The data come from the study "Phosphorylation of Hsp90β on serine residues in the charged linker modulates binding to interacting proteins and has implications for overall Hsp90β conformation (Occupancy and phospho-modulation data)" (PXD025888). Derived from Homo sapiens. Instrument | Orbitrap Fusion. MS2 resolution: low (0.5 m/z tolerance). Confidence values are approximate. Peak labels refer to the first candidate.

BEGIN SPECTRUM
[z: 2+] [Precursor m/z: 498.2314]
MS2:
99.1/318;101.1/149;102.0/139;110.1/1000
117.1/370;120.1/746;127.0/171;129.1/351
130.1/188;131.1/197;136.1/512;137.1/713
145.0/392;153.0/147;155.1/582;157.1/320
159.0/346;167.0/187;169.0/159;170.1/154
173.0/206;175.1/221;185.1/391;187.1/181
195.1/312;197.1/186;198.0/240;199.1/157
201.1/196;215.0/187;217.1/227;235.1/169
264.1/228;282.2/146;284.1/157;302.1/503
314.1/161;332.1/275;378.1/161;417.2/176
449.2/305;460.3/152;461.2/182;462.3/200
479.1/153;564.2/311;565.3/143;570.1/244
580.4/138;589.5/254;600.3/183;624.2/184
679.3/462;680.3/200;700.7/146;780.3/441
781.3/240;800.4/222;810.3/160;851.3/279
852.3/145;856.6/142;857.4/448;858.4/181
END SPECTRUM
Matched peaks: 117.1 [a2], 120.1 [immonium F], 127.0 [b2-H2O], 137.1 [y1-H2O], 145.0 [b2], 155.1 [y1], 198.0 [b3-H2O], 284.1 [y2-H2O], 302.1 [y2], 449.2 [y3], 564.2 [y4], 565.3 [y4 M+1], 679.3 [y5], 680.3 [y5 M+1], 780.3 [y6], 781.3 [y6 M+1], 851.3 [y7], 852.3 [y7 M+1]
Assignment: GSATDDFFK[+8.0142]
Posterior probability: 99%
Competing matches: none in contention
Modified residues: a heavy SILAC label on K9; Calculated mass: 994.4487 Da; Precursor error: -0.5 ppm; Observed mass: 994.448 Da; Order not shown by the fragments: G1-S2